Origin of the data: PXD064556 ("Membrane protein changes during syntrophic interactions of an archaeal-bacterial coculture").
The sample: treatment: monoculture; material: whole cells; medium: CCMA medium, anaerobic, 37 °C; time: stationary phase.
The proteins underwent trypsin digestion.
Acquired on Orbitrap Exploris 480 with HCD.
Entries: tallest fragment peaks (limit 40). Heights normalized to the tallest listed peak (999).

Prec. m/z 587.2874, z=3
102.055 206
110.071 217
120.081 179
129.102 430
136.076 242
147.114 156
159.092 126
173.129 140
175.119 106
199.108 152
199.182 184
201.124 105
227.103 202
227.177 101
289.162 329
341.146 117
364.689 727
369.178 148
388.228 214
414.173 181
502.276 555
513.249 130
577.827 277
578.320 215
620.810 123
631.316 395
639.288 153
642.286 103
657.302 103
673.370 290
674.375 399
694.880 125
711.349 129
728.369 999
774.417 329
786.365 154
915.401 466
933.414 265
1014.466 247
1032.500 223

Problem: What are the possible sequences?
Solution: {"ENYIHFEVPENVGGR": "firm"}

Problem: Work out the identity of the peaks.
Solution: 175.119 y1; 289.162 y3; 388.228 y4; 502.276 y5; 631.316 y6; 728.369 y7; 364.689 y7^2+; 620.810 y11^2+; 657.302 b5; 933.414 b7; 711.349 y7-17; 639.288 b5-18; 786.365 b6-18; 915.401 b7-18; 1014.466 b8-18; 102.055 a1; 199.108 internal PE-28; 227.103 internal PE; 341.146 internal PEN; 513.249 internal HFEV; 110.071 imm. H; 120.081 imm. F; 136.076 imm. Y